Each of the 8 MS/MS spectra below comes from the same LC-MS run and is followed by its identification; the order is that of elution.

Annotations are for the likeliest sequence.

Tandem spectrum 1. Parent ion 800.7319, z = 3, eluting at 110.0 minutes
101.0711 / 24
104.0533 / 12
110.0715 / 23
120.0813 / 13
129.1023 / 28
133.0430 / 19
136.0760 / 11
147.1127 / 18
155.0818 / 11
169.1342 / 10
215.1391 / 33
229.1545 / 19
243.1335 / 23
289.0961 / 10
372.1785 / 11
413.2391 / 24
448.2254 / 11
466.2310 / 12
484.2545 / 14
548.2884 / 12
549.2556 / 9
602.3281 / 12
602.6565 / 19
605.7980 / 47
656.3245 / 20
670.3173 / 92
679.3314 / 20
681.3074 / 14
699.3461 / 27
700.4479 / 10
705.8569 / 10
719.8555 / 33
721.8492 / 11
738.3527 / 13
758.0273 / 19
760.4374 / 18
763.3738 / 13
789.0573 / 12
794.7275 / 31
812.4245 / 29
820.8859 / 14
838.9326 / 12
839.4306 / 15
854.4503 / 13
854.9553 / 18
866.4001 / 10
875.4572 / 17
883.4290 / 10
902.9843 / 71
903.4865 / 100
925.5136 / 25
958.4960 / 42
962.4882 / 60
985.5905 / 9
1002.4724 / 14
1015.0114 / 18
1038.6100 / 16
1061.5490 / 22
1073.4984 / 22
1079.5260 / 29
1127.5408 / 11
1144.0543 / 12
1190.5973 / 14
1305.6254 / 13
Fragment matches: 147.1127 = y1 | 760.4374 = y6 | 875.4572 = y7 | 962.4882 = y8 | 1061.5490 = y9 | 1190.5973 = y10 | 1305.6254 = y11 | 721.8492 = y12++ | 1015.0114 = y17++ | 1079.5260 = y18++ | 1144.0543 = y19++ | 243.1335 = b2 | 372.1785 = b3 | 958.4960 = b8 | 548.2884 = b9++ | 605.7980 = b10++ | 670.3173 = b11++ | 719.8555 = b12++ | 763.3738 = b13++ | 820.8859 = b14++ | 1127.5408 = b19++ | 129.1023 = y1-H2O | 215.1391 = a2 | 794.7275 = parent-H2O+++ | 104.0533 = Imm-M | 110.0715 = Imm-H
Suggested sequence: LEELSRVMHDEVSDTENIRK
Probability correct: 0.99
Mass error: -0.5 ppm
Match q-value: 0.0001

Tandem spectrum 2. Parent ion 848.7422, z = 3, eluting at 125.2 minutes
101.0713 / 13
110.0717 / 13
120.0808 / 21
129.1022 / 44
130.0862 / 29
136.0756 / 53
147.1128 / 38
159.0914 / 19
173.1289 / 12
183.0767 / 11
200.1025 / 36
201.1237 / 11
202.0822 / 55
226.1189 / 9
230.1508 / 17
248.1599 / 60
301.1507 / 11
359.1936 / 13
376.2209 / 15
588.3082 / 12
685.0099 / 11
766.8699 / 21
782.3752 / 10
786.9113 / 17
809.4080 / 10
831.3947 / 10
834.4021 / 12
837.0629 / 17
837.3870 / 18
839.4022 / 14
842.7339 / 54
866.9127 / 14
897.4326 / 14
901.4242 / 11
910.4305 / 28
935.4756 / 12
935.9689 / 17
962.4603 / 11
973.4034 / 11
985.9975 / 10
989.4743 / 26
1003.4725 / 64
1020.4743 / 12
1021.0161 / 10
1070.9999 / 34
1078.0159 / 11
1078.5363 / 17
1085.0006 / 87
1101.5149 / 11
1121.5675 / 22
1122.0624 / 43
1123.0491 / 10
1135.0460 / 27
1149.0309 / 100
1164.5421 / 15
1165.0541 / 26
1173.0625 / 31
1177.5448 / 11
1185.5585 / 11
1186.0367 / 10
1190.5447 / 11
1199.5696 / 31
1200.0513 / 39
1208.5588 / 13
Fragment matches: 147.1128 = y1 | 248.1599 = y2 | 376.2209 = y3 | 1173.0625 = y19++ | 782.3752 = y19+++ | 200.1025 = b2 | 766.8699 = b13++ | 866.9127 = b15++ | 910.4305 = b16++ | 1003.4725 = b17++ | 1085.0006 = b18++ | 1149.0309 = b19++ | 1199.5696 = b20++ | 129.1022 = y1-H2O | 130.0862 = y1-NH3 | 230.1508 = y2-H2O | 359.1936 = y3-NH3 | 897.4326 = y15-NH3++ | 1164.5421 = y19-NH3++ | 183.0767 = b2-NH3 | 901.4242 = b16-H2O++ | 1190.5447 = b20-H2O++ | 842.7339 = parent-H2O+++ | 101.0713 = Imm-Q | 136.0756 = Imm-Y | 159.0914 = Imm-W | 1165.0541 = y19-NH3++ isotope
Suggested sequence: AQYEEIAQRSRAEAESWYQTK
Probability correct: 0.90
Mass error: +0.3 ppm
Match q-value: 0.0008

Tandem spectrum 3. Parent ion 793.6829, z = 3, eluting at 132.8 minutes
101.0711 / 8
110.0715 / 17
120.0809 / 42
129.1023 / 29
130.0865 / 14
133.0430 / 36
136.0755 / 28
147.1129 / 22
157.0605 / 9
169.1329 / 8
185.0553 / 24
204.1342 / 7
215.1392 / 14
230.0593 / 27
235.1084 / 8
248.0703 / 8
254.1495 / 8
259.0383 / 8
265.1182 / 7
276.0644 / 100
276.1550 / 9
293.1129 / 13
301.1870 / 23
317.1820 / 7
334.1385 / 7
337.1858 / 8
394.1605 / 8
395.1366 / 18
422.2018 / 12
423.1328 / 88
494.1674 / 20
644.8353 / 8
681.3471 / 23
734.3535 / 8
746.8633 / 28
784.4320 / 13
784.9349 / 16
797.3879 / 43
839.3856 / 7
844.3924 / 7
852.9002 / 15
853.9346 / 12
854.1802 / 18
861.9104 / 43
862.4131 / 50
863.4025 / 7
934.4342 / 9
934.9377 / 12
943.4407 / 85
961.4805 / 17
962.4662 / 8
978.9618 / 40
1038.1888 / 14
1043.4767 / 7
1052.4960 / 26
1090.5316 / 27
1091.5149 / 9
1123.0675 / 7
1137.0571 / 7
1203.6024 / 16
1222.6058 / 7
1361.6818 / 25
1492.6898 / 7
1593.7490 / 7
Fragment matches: 147.1129 = y1 | 276.1550 = y2 | 734.3535 = y6 | 862.4131 = y7 | 961.4805 = y8 | 1090.5316 = y9 | 1203.6024 = y10 | 1361.6818 = y12 | 681.3471 = y12++ | 746.8633 = y13++ | 1593.7490 = y14 | 797.3879 = y14++ | 861.9104 = y15++ | 943.4407 = y16++ | 978.9618 = y17++ | 1052.4960 = y18++ | 276.0644 = b2 | 423.1328 = b3 | 494.1674 = b4 | 129.1023 = y1-H2O | 130.0865 = y1-NH3 | 852.9002 = y15-H2O++ | 934.4342 = y16-H2O++ | 934.9377 = y16-NH3++ | 1043.4767 = y18-H2O++ | 133.0430 = a1 | 248.0703 = a2 | 395.1366 = a3 | 215.1392 = internal-TI | 235.1084 = internal-AY | 265.1182 = internal-YE-CO | 293.1129 = internal-YE | 334.1385 = internal-DFA | 394.1605 = internal-YET | 101.0711 = Imm-Q | 120.0809 = Imm-F | 136.0755 = Imm-Y
Suggested sequence: C(cam)DFAYETMGTIEVQRGNMEK
Probability correct: 0.99
Mass error: -3.0 ppm
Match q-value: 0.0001

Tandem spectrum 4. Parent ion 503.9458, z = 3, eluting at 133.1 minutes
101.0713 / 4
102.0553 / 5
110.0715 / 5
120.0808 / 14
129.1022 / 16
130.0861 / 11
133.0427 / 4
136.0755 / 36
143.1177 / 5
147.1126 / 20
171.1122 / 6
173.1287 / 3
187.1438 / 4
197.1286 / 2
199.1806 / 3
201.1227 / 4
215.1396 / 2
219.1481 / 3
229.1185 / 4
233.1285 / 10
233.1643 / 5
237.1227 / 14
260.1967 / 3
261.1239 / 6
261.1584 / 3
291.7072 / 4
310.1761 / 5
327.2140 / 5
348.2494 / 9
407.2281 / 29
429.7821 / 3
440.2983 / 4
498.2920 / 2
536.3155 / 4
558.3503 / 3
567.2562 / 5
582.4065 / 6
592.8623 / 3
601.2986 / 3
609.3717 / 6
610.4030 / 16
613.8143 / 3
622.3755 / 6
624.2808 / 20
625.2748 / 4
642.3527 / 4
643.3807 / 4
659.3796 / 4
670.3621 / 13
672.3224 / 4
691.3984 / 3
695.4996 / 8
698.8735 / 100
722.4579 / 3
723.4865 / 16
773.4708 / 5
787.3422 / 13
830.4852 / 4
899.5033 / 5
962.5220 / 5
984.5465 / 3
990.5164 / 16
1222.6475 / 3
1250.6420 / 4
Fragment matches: 147.1126 = y1 | 310.1761 = y2 | 407.2281 = y3 | 567.2562 = y4 | 624.2808 = y5 | 787.3422 = y6 | 613.8143 = y10++ | 670.3621 = y11++ | 698.8735 = y12++ | 171.1122 = b2 | 440.2983 = b4 | 610.4030 = b6 | 723.4865 = b7 | 129.1022 = y1-H2O | 130.0861 = y1-NH3 | 143.1177 = a2 | 582.4065 = a6 | 233.1285 = internal-PY-CO | 261.1239 = internal-PY | 327.2140 = internal-GLR | 133.0427 = Imm-C(cam) | 136.0755 = Imm-Y
Suggested sequence: IGLRLGLYGC(cam)PYK
Probability correct: 0.99
Mass error: -1.2 ppm
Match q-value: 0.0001

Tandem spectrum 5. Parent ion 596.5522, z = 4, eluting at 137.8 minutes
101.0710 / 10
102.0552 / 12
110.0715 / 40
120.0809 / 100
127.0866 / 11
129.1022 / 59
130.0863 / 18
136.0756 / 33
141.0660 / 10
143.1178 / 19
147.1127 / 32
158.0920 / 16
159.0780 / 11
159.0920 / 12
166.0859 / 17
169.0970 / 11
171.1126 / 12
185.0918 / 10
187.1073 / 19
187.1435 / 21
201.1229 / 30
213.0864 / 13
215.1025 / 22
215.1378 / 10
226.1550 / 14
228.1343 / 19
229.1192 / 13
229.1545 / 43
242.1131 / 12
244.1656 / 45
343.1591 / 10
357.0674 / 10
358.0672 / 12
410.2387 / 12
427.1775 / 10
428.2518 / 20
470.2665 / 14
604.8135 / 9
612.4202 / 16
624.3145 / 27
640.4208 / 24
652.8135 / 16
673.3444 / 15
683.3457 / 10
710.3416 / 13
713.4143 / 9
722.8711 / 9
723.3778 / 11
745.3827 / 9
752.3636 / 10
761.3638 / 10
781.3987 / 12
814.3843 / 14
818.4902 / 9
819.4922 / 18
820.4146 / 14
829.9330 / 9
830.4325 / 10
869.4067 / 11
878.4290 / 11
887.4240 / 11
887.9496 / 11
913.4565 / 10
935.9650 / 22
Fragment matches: 147.1127 = y1 | 244.1656 = y2 | 470.2665 = y7++ | 604.8135 = y10++ | 673.3444 = y11++ | 722.8711 = y12++ | 829.9330 = y14++ | 935.9650 = y16++ | 624.3145 = y16+++ | 215.1025 = b2 | 129.1022 = y1-H2O | 130.0863 = y1-NH3 | 226.1550 = y2-H2O | 878.4290 = y15-H2O++ | 187.1073 = a2 | 343.1591 = internal-DIN | 110.0715 = Imm-H | 159.0920 = Imm-W | 723.3778 = y12++ isotope | 830.4325 = y14++ isotope
Suggested sequence: VDINAPDVDVHGPDWHLKMPK
Probability correct: 0.99
Mass error: +0.3 ppm
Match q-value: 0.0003

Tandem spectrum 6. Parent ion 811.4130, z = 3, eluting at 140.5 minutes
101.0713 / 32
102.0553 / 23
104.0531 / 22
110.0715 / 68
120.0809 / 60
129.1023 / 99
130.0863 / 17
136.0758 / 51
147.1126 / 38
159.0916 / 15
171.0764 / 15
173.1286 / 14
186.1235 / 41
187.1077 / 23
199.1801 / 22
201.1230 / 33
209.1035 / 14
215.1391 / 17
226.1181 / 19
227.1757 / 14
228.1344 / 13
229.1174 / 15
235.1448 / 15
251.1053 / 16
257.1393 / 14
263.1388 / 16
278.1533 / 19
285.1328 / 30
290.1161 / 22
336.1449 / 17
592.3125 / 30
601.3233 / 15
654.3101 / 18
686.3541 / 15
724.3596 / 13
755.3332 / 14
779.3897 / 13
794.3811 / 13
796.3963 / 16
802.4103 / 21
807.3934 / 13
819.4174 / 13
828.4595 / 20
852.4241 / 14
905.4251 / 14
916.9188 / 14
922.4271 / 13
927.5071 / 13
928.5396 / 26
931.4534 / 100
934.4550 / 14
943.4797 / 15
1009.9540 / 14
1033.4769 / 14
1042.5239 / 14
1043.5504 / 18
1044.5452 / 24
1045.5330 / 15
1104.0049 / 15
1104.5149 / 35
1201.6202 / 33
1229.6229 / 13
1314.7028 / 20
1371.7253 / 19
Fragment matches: 147.1126 = y1 | 278.1533 = y2 | 931.4534 = y8 | 1044.5452 = y9 | 943.4797 = y18++ | 263.1388 = b2 | 905.4251 = b8 | 1033.4769 = b9 | 1104.5149 = b10 | 129.1023 = y1-H2O | 130.0863 = y1-NH3 | 235.1448 = a2 | 228.1344 = internal-AVG | 654.3101 = internal-PLDVND | 101.0713 = Imm-Q | 104.0531 = Imm-M | 110.0715 = Imm-H | 120.0809 = Imm-F | 136.0758 = Imm-Y
Suggested sequence: VYFHTDAAQAVGKIPLDVNDMK
Probability correct: 0.90
Mass error: -1.4 ppm
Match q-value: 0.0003

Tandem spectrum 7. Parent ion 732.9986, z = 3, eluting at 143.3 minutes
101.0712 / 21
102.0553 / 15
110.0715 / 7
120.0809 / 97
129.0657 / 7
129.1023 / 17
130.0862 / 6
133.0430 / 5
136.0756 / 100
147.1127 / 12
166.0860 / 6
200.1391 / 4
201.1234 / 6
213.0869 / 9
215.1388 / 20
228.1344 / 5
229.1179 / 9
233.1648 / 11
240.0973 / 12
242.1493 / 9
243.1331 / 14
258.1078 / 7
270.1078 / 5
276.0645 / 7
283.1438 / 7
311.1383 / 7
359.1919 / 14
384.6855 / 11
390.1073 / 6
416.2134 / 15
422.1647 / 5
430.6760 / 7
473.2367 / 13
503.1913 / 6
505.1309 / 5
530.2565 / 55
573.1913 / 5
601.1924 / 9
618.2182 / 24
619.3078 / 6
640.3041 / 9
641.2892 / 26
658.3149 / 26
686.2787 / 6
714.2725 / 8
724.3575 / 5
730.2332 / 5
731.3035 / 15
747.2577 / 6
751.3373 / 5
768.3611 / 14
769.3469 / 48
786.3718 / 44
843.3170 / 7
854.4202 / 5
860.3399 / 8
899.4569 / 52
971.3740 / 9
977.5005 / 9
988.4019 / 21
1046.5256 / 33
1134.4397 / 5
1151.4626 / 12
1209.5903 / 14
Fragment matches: 147.1127 = y1 | 359.1919 = y3 | 416.2134 = y4 | 473.2367 = y5 | 530.2565 = y6 | 658.3149 = y7 | 786.3718 = y8 | 899.4569 = y9 | 1046.5256 = y10 | 1209.5903 = y11 | 229.1179 = b2 | 618.2182 = b5 | 731.3035 = b6 | 860.3399 = b7 | 988.4019 = b8 | 1151.4626 = b9 | 129.1023 = y1-H2O | 130.0862 = y1-NH3 | 640.3041 = y7-H2O | 641.2892 = y7-NH3 | 768.3611 = y8-H2O | 769.3469 = y8-NH3 | 384.6855 = y8-H2O++ | 601.1924 = b5-NH3 | 714.2725 = b6-NH3 | 843.3170 = b7-NH3 | 971.3740 = b8-NH3 | 1134.4397 = b9-NH3 | 201.1234 = a2 | 200.1391 = internal-NL-CO | 213.0869 = internal-PD | 215.1388 = internal-LE-CO | 228.1344 = internal-NL | 240.0973 = internal-EQ-H2O | 242.1493 = internal-IQ | 243.1331 = internal-LE | 258.1078 = internal-EQ | 270.1078 = internal-GPD | 276.0645 = internal-DC(cam) | 283.1438 = internal-YF-CO | 311.1383 = internal-YF | 390.1073 = internal-C(cam)DN | 503.1913 = internal-C(cam)DNL | 505.1309 = internal-DC(cam)DN | 101.0712 = Imm-Q | 102.0553 = Imm-E | 120.0809 = Imm-F | 133.0430 = Imm-C(cam) | 136.0756 = Imm-Y
Suggested sequence: IDC(cam)DNLEQYFIQQGGGPDK
Probability correct: 0.99
Mass error: -2.4 ppm
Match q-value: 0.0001

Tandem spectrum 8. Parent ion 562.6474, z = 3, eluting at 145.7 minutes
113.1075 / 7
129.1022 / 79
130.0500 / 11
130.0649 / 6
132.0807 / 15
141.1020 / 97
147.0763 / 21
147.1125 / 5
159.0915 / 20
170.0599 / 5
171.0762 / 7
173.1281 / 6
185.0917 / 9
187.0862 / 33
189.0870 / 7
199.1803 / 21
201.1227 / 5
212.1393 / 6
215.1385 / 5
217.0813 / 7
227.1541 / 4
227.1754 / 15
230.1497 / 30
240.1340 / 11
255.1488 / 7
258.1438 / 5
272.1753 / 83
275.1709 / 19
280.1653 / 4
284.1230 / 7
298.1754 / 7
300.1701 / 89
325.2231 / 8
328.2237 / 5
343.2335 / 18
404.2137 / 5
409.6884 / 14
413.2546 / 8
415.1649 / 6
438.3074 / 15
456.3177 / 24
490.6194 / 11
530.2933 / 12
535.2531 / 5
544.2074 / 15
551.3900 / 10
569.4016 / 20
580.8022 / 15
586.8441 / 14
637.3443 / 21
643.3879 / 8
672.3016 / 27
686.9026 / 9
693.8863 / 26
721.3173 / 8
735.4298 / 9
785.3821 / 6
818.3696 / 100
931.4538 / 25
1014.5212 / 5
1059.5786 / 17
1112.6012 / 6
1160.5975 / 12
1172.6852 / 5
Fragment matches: 147.1125 = y1 | 1172.6852 = y11 | 586.8441 = y11++ | 643.3879 = y12++ | 686.9026 = y13++ | 735.4298 = y14++ | 490.6194 = y14+++ | 217.0813 = b2 | 129.1022 = y1-H2O | 258.1438 = y2-H2O | 189.0870 = a2
Suggested sequence: TDPSILGGMIVRIGEK
Probability correct: 0.90
Mass error: +1.3 ppm
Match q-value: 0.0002

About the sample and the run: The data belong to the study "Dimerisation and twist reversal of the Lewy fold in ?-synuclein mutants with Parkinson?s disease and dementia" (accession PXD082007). Material from Homo sapiens was analysed. Sample conditions: material: brain; extract: sarkosyl-insoluble fraction; method: label-free LC-MS/MS, Q Exactive Plus. The peptides result from digestion with trypsin. Dissociation method: HCD.